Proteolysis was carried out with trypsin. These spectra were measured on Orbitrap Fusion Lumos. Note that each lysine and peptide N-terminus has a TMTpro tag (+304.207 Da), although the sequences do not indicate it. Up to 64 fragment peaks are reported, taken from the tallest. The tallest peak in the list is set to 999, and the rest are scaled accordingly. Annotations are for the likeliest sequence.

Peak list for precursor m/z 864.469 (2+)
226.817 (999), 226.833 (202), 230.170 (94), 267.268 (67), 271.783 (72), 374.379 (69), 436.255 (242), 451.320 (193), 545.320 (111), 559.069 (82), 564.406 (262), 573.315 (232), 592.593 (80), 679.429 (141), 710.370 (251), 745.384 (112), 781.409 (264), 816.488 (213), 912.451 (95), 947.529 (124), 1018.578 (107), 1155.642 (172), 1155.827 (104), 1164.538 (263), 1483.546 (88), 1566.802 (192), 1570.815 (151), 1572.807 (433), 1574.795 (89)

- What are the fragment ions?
  y1 +K 451.320, y2 +L 564.406, y3 +D 679.429, y4 +H 816.488, y5 +M 947.529, y6 +A 1018.578, b1 +M 436.255, b2 +H 573.315, b3 +H 710.370, b4 +A 781.409, b5 +M 912.451, b7 +HD 1164.538, a2 545.320

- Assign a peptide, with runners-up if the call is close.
  MHHAMHDLK 0.99

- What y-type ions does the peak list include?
  y1, y2, y3, y4, y5 and y6.

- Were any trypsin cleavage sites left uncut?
  No.

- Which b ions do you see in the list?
  b1, b2, b3, b4, b5 and b7.

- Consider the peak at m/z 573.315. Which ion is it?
  The peak at m/z 573.315 comes from b2, that is, the first 2 residues (MH), charge 1+.